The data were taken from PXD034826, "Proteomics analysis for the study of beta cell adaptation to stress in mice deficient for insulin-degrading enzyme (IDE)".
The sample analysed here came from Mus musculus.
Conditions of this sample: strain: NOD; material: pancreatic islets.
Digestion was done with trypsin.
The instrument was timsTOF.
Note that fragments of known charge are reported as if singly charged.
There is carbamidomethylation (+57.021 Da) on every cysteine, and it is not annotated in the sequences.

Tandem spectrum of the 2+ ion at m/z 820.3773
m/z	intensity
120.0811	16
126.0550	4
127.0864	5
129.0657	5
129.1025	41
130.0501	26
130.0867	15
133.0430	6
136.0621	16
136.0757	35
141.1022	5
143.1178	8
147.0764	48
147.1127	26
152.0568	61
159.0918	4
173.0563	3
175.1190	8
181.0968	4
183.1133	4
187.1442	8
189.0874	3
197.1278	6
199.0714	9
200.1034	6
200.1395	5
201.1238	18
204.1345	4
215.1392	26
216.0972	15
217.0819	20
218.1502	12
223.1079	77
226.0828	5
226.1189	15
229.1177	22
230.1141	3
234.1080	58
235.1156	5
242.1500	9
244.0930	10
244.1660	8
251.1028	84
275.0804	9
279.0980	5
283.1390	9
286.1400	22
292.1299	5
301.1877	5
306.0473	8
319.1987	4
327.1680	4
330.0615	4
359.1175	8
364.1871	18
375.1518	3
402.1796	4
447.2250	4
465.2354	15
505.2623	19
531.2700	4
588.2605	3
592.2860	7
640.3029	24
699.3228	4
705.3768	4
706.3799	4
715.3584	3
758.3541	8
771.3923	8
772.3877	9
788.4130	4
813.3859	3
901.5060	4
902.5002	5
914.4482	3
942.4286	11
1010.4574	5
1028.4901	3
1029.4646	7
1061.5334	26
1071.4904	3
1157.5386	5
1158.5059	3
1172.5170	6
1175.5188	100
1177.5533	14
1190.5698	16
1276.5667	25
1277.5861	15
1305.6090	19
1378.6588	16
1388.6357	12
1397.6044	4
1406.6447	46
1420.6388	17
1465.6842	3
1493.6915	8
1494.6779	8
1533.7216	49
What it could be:
  SYLTPVRDEESESQ	99%
Mods: none
Chemical formula: C68H106N18O29
Calculated mass: 1638.7373 Da
Precursor mass error: +1.7 ppm
Matched intensity: 48%
Protein match: Protein phosphatase 1 regulatory subunit 12A (Ppp1r12a, Q9DBR7)
Termini: one end was not made by the enzyme
Residues the ladder does not order: S1-Y2, P5-E9, S11-E12
Fragment ions:
y10	1175.5188
b2	251.1028
a2	223.1079
y2	234.1080
y1	147.0764
b12	1406.6447
imm Y	136.0757
y1-NH3	130.0501
internal LT	215.1392
b9	1061.5334
y11	1276.5667
y2-NH3	217.0819
b3	364.1871
b10	1190.5698
a12	1378.6588
y2-H2O	216.0972
b4	465.2354
b12-H2O	1388.6357
internal LT-CO	187.1442
internal PV	197.1278
y1-H2O	129.0657
b9 2+	531.2700
b4-H2O	447.2250
y10 2+	588.2605